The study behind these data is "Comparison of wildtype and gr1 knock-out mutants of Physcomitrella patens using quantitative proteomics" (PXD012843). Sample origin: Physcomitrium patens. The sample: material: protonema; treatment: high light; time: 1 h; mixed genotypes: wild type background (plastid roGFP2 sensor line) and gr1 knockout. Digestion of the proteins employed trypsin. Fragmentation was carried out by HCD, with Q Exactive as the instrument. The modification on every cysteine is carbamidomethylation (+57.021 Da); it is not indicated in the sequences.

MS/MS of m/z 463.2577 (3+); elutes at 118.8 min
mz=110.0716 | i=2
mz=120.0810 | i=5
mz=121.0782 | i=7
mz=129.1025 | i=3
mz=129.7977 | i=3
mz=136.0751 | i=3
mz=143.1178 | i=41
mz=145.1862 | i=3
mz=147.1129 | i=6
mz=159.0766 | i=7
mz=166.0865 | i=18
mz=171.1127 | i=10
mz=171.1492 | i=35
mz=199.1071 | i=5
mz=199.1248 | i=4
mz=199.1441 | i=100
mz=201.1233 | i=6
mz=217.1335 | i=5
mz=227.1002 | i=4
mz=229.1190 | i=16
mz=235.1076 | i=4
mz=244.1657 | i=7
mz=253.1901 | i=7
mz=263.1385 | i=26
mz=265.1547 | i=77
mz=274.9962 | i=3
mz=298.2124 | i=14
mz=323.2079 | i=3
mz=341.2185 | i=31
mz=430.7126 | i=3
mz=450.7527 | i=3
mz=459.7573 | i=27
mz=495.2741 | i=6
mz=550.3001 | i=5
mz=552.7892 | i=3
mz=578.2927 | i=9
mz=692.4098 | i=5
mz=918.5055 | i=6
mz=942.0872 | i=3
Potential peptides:
1. GLLDAPETIHPPK | 0.99
PTMs: none
Chemical formula: C63H102N16O19
Monoisotopic mass: 1386.7507 Da
Precursor error: +0.4 ppm
Cleavages seen: 8 of 12
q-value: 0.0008
Measured neutral mass: 1386.751 Da
Order not fixed by the main ion series: G1-L2, P6-E7, T8-H10
Explained peaks:
143.1178	a2
341.2185	y3
459.7573	y8 2+
171.1127	b2
578.2927	PETIH internal
244.1657	y2
495.2741	y9 2+
918.5055	y8
147.1129	y1
692.4098	y6
323.2079	y3-H2O
450.7527	y8-H2O 2+
129.1025	y1-H2O
552.7892	y10 2+
110.0716	imm H